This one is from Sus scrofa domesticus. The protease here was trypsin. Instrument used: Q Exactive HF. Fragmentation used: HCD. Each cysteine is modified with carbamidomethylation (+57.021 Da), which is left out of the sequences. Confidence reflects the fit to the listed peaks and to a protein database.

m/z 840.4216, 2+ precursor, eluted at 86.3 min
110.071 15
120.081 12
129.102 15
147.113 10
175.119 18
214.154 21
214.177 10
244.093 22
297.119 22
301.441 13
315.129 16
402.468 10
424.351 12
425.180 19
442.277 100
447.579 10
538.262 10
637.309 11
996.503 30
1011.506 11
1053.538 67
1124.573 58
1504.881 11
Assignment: EGGAQLAGPAAEADPLGR - 90%
Chemical formula: C70H114N22O26; Theoretical neutral mass: 1678.8275 Da; Mass error: +0.7 ppm; Matched intensity: 69%; Backbone bonds with an ion: 7 of 17; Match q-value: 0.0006; Measured neutral mass: 1678.829 Da
Annotated peaks:
* 175.119 = y1
* 244.093 = b3
* 297.119 = b4-H2O
* 315.129 = b4
* 425.180 = b5-H2O
* 442.277 = y4
* 538.262 = b6-H2O
* 996.503 = y10
* 1053.538 = y11
* 1124.573 = y12